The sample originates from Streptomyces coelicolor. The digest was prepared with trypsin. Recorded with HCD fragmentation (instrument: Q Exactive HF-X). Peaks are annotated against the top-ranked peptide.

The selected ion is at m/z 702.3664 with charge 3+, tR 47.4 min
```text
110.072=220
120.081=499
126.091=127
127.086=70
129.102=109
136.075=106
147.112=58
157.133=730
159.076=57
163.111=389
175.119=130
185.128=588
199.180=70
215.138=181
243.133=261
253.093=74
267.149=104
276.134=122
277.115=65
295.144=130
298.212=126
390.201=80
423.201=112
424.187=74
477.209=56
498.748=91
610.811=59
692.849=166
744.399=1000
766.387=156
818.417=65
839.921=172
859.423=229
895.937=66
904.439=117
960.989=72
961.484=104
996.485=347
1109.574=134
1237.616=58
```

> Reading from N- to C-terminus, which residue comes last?
Arginine, i.e. R.

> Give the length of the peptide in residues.
Residue count: 17.

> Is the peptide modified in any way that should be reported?
Yes, the peptide carries acetylation on K15.

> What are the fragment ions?
y1 at 175.119; y6 at 744.399; y7 at 859.423; y8 at 996.485; y8(2+) at 498.748; y9 at 1109.574; y10 at 1237.616; y11(2+) at 692.849; y12(2+) at 766.387; y13(2+) at 839.921; y14(2+) at 904.439; y15(2+) at 960.989; b2 at 185.128; b3 at 298.212; y10-NH3(2+) at 610.811; y14-NH3(2+) at 895.937; a2 at 157.133; int. LE-CO at 215.138; int. LE at 243.133; int. HD at 253.093; int. FF-CO at 267.149; int. FQ at 276.134; int. FF at 295.144; int. LEF at 390.201; int. FFQ at 423.201; int. EFF at 424.187; immonium H at 110.072; immonium F at 120.081; immonium K(ac)-NH3 at 126.091; y15(2+) isotope at 961.484

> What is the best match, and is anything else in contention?
ALLEFFFQIHDPSTK[Acetyl]NR, probability 0.99

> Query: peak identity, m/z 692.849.
m/z 692.849 = y11(2+); the last 11 residues (FQIHDPSTKNR), charge 2+.